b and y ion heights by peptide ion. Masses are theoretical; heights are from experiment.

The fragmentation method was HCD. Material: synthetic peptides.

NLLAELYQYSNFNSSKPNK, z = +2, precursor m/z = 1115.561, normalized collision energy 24
228.134 351 b2
261.156 55 y2
341.218 549 b3
358.208 999 y3
412.255 252 b4
486.303 176 y4
541.298 472 b5
573.336 77 y5
654.382 362 b6
660.367 143 y6
774.410 165 y7
788.873 33 y13^2+
817.445 220 b7
845.415 132 y14^2+
909.936 143 y15^2+
921.479 176 y8
945.455 252 y16^2+
1001.997 494 y17^2+
1035.522 165 y9
1042.508 33 b18^2+
1058.539 44 y18^2+
1108.567 230 b9
1122.554 538 y10
1195.599 66 b10
1285.617 593 y11
1413.676 571 y12
1456.711 110 b12
1576.739 626 y13
1657.786 44 b14
1689.823 198 y14
1818.866 198 y15
1872.913 154 b16
1889.903 176 y16

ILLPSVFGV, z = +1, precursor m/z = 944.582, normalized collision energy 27
227.175 80 b2
322.176 30 y3
340.259 70 b3
421.245 20 y4
437.312 10 b4
508.277 10 y5
524.344 30 b5
605.329 999 y6
623.413 190 b6
718.413 240 y7
770.481 110 b7
827.503 30 b8
831.497 10 y8

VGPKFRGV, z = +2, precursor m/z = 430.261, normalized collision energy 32
118.086 20 y1
157.097 40 b2
303.690 40 y5^2+
343.211 20 b6^2+
352.216 500 y6^2+
380.727 999 y7^2+
478.277 310 y4
606.372 280 y5
703.425 150 y6
760.446 210 y7

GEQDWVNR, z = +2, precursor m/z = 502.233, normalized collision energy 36
175.119 290 y1
187.071 350 b2
289.162 539 y2
315.130 50 b3
388.230 689 y3
574.310 999 y4
689.337 809 y5
817.395 569 y6

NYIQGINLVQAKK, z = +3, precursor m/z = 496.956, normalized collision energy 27
147.113 120 y1
275.208 20 y2
278.114 240 b2
346.245 40 y3
391.198 130 b3
400.753 90 y7^2+
474.303 130 y4
485.806 260 y9^2+
549.835 529 y10^2+
573.372 170 y5
576.278 50 b5
606.377 999 y11^2+
686.456 60 y6
687.909 140 y12^2+
689.362 20 b6
800.499 190 y7
803.405 20 b7
913.583 30 y8
970.604 270 y9

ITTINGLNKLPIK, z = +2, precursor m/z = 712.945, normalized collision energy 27
147.113 20 y1
215.139 10 b2
357.250 30 y3
605.880 20 y11^2+
656.403 20 y12^2+
713.419 999 b7
882.577 10 y8
996.620 30 y9
1068.641 20 b10

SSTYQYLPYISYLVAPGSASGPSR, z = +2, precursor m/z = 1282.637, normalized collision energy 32
276.119 20 b3
359.204 30 y3
416.225 30 y4
439.182 40 b4
503.257 30 y5
567.241 70 b5
718.348 30 y8
730.304 130 b6
815.401 759 y9
843.388 80 b7
886.438 490 y10
985.506 210 y11
1098.590 140 y12
1103.504 30 b9
1216.589 20 b10
1261.654 100 y13
1348.686 350 y14
1461.770 70 y15
1624.833 30 y16
1721.886 999 y17
1998.033 40 y19

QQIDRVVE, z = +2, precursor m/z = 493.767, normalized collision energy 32
148.060 310 y1
247.129 130 y2
257.124 60 b2
370.706 30 b6^2+
420.240 100 b7^2+
502.298 200 y4
617.325 589 y5
641.337 40 b5
730.409 999 y6
740.405 70 b6
858.468 140 y7

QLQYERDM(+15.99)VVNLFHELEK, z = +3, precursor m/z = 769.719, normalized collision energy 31
147.113 380 y1
242.150 470 b2
276.155 170 y2
328.174 50 y5^2+
370.208 210 b3
389.239 400 y3
401.708 60 y6^2+
467.225 40 b7^2+
515.272 170 y8^2+
518.282 440 y4
540.743 140 b8^2+
564.806 170 y9^2+
590.277 90 b9^2+
655.341 809 y5
745.371 130 y12^2+
753.375 60 b12^2+
802.409 859 y6
818.416 150 b6
823.422 110 y13^2+
887.943 300 y14^2+
915.493 390 y7
933.442 100 b7
969.475 629 y15^2+
1016.501 110 b16^2+
1029.536 999 y8
1033.504 739 y16^2+
1090.046 190 y17^2+
1128.605 340 y9
1179.546 60 b9